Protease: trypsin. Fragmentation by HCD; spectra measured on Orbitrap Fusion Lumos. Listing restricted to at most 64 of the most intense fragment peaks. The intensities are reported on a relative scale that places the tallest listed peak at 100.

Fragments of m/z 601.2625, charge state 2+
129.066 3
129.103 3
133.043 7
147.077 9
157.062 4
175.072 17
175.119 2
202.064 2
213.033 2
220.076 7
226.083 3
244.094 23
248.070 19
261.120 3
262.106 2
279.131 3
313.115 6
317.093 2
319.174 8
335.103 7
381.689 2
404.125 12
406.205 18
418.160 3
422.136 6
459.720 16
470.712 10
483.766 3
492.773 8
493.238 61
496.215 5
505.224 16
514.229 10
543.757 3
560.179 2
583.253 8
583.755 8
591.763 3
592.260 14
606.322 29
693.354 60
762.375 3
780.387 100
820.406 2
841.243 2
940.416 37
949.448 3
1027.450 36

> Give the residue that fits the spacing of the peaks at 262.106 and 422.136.
The residue mass of cysteine (C) with carbamidomethylation is 160.031, which matches the gap of 160.030.

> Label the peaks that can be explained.
175.12 y1 +R
319.17 y3 +GS
406.21 y4 +S
493.24 y5 +S
606.32 y6 +L
693.35 y7 +S
780.39 y8 +S
940.42 y9 +C[Carbamidomethyl]
470.71 y9²⁺
1027.45 y10 +S
514.23 y10²⁺
175.07 b2 +SS
262.11 b3 +S
422.14 b4 +C[Carbamidomethyl]
762.38 y8-H2O
381.69 y8-H2O²⁺
505.22 y10-H2O²⁺
157.06 b2-H2O
244.09 b3-H2O
404.13 b4-H2O
147.08 a2
592.26 p-H2O²⁺
220.08 int SC[Carbamidomethyl]-CO
248.07 int SC[Carbamidomethyl]
317.09 int SSC[Carbamidomethyl]-H2O
335.10 int SSC[Carbamidomethyl]
133.04 imm(C(cam))

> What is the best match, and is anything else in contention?
SSSC[Carbamidomethyl]SSLSSGSR
Probability correct: 99%

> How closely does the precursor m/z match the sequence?
Since the calculated m/z is 601.2593, the error works out to +5.3 ppm.

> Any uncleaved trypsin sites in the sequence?
None were missed.

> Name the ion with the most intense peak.
That peak, m/z 780.387, is y8: the last 8 residues (SSLSSGSR), charge 1+.

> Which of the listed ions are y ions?
y1, y3, y4, y5, y6, y7, y8, y9 and y10.